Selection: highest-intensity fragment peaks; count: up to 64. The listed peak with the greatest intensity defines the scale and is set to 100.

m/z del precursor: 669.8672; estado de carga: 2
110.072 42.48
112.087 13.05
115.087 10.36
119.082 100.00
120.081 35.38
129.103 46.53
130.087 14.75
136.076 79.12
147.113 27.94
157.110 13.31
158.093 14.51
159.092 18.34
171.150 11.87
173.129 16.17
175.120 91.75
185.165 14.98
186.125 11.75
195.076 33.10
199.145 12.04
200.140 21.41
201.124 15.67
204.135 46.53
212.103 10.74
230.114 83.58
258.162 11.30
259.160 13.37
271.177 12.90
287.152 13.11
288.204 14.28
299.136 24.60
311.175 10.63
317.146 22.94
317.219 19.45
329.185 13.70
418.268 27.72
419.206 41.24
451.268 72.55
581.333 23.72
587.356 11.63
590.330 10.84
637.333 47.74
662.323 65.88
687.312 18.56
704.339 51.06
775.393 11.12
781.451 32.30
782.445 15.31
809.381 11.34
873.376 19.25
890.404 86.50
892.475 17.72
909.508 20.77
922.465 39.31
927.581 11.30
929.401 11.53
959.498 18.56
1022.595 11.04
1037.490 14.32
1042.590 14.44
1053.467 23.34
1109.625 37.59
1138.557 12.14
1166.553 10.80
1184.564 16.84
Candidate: TQSLQSLYTIGK
Confidence: 99%
Elemental formula: C59H99N15O20
Monoisotopic mass: 1337.7191 Da
Share of listed intensity explained: 33%
Bonds covered: 9 of 11
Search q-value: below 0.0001
Observed mass: 1337.720 Da
Fragment annotation:
- 129.103: y1-H2O
- 130.087: y1-NH3
- 136.076: immonium Y
- 147.113: y1
- 186.125: y2-H2O
- 204.135: y2
- 212.103: b2-H2O
- 230.114: b2
- 299.136: b3-H2O
- 311.175: internal QSL-H2O
- 317.146: b3
- 317.219: y3
- 329.185: internal QSL
- 418.268: y4
- 581.333: y5
- 781.451: y7
- 892.475: y8-NH3
- 909.508: y8
- 1022.595: y9
- 1109.625: y10
Likely co-fragmented peptide: RFDLGDADYLR (2+), giving y1 175.120, y2 288.204, b3 419.206, y3 451.268, y5 637.333, b6 704.339, y7 809.381, b8 890.404, y8 922.465, y9 1037.490, b9 1053.467, b10 1166.553, y10 1184.564

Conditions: Cleavage enzyme: trypsin. The peptide ions were fragmented by HCD.